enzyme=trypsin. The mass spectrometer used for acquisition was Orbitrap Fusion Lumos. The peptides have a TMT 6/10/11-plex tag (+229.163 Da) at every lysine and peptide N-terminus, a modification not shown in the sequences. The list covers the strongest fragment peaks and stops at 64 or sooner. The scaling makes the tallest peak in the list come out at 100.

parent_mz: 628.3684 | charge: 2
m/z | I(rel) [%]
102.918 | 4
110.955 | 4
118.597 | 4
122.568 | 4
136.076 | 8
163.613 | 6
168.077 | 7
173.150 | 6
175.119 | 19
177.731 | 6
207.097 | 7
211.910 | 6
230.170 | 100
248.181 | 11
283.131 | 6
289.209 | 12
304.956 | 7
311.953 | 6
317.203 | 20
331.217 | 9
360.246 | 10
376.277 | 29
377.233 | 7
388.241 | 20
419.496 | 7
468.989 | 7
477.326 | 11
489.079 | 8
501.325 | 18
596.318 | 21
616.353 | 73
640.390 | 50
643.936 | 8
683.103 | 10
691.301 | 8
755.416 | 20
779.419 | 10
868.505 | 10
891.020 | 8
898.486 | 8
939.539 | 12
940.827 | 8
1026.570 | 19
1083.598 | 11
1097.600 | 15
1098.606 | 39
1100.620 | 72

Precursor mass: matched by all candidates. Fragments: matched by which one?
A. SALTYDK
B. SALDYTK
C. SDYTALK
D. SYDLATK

The answer is B.

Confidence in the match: 99%
Peak assignments: 230.170 tag ion, 616.353 b4, 640.390 y3, 376.277 y1, 388.241 b2, 755.416 y4, 317.203 b1, 501.325 b3, 939.539 y6, 289.209 a1, 477.326 y2, 779.419 b5, 360.246 a2, 868.505 y5, 136.076 immonium Y